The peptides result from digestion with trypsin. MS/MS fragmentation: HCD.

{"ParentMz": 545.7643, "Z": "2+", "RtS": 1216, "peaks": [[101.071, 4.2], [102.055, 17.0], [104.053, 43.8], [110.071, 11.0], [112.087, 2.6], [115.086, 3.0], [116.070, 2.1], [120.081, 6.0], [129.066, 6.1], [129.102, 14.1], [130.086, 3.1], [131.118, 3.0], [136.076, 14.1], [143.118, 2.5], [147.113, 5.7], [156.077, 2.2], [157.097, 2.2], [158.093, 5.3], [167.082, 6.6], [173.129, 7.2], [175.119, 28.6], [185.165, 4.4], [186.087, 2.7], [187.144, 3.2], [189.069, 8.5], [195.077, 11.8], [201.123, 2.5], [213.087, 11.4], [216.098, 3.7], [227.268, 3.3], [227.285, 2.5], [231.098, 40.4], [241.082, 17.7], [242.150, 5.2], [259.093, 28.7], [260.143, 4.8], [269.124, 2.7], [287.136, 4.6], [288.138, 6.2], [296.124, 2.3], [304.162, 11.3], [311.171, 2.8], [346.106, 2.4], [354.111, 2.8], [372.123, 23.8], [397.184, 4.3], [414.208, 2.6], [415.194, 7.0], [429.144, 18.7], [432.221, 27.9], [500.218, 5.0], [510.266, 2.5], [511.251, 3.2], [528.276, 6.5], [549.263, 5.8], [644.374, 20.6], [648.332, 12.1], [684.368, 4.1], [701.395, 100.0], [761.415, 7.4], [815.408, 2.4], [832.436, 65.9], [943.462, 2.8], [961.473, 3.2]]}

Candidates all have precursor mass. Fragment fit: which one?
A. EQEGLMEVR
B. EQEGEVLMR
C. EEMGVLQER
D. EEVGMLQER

Best fit: C

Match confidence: 99%
Identified fragments: y1 175.119 | y2 304.162 | y3 432.221 | y5 644.374 | y6 701.395 | y7 832.436 | y8 961.473 | b2 259.093 | y1-NH3 158.093 | y2-NH3 287.136 | y3-H2O 414.208 | y3-NH3 415.194 | y4-NH3 528.276 | y6-NH3 684.368 | y7-NH3 815.408 | y8-H2O 943.462 | b2-H2O 241.082 | b3-H2O 372.123 | b4-H2O 429.144 | a1 102.055 | a2 231.098 | int GV-CO 129.102 | int GV 157.097 | int MG 189.069 | int LQ 242.150 | int MGV 288.138 | Q immonium 101.071 | M immonium 104.053 | R-NH3 immonium 112.087